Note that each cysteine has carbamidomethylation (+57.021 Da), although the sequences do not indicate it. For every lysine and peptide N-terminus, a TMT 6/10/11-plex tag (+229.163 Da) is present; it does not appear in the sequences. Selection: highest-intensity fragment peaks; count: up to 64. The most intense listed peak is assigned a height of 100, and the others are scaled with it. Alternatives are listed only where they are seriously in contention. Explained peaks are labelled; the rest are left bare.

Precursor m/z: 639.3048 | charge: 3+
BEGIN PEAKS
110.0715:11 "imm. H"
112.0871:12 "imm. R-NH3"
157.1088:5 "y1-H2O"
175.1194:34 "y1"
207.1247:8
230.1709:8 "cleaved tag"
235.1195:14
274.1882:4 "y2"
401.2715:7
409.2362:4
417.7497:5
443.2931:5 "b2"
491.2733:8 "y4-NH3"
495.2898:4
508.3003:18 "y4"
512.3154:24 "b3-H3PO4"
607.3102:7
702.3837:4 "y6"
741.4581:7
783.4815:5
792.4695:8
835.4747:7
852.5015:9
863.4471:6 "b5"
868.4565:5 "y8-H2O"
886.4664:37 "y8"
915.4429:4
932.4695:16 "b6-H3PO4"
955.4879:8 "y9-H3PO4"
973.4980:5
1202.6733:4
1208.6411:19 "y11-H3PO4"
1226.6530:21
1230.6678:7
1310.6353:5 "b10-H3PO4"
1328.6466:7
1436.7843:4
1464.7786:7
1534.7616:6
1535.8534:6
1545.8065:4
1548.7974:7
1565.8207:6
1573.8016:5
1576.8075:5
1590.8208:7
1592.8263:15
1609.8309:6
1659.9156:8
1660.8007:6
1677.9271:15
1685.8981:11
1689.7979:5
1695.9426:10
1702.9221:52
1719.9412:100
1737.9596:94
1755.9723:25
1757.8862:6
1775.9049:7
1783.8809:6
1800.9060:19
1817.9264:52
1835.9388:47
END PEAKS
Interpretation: GRS[+79.9663]PRS[+79.9663]PSGHPHVR [98%]
Modifications: phosphorylation on S3 and phosphorylation on S6
Chemical formula: C71[13C]4H125N28[15N]O26P2
Calculated mass: 1914.8930 Da
Matched intensity: 25%
Bond coverage: 7 of 13
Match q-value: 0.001
Taxon: Homo sapiens
Stretches of unproven order: G1-R2, S3-R5, P7-S8, G9-H10, P11-H12

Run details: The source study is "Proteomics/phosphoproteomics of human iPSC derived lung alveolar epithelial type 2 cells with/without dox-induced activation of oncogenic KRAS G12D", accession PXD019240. The material is from Homo sapiens. Recorded for this sample: strain: iPSC line with NKX2-1 GFP and SFTPC tdTomato reporters; material: iPSC-derived alveolar epithelial type 2 cells; genotype: doxycycline-inducible KRAS G12D in AAVS1; extract: phosphopeptide enrichment; tmt mix: doxycycline vs vehicle. The protease here was trypsin. MS used: Q Exactive HF-X. Fragments with a clear isotope pattern were recalculated as singly charged ions.